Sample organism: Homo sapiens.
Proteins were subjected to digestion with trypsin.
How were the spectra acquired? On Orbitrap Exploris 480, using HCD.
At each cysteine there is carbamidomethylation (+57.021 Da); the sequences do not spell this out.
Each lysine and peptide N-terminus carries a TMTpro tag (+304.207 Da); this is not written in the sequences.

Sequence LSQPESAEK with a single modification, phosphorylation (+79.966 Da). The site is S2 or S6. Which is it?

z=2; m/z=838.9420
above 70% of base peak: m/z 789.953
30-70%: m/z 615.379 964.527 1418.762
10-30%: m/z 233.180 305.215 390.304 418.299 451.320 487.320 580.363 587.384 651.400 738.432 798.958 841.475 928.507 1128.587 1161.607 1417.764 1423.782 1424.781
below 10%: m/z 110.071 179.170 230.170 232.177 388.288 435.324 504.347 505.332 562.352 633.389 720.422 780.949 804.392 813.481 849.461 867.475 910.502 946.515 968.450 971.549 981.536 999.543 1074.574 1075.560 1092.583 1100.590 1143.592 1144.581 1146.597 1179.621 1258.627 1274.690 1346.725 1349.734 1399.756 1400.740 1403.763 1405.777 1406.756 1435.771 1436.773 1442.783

Site = S2; peptide = LS(+79.97)QPESAEK. Ion(s) y4 at 738.432, y6 at 964.527 and y7 at 1092.583: match for S2, no match for S6.

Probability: 0.99
Assignments: 451.320 is y1; 580.363 is y2; 651.400 is y3; 738.432 is y4; 867.475 is y5; 964.527 is y6; 1092.583 is y7; 418.299 is b1; 562.352 is y2-18; 633.389 is y3-18; 720.422 is y4-18; 849.461 is y5-18; 946.515 is y6-18; 1074.574 is y7-18; 1075.560 is y7-17; 1161.607 is y8-98; 487.320 is b2-98; 615.379 is b3-98; 841.475 is b5-98; 928.507 is b6-98; 999.543 is b7-98; 1128.587 is b8-98; 390.304 is a1; 789.953 is precursor-98^2; 305.215 is tag ion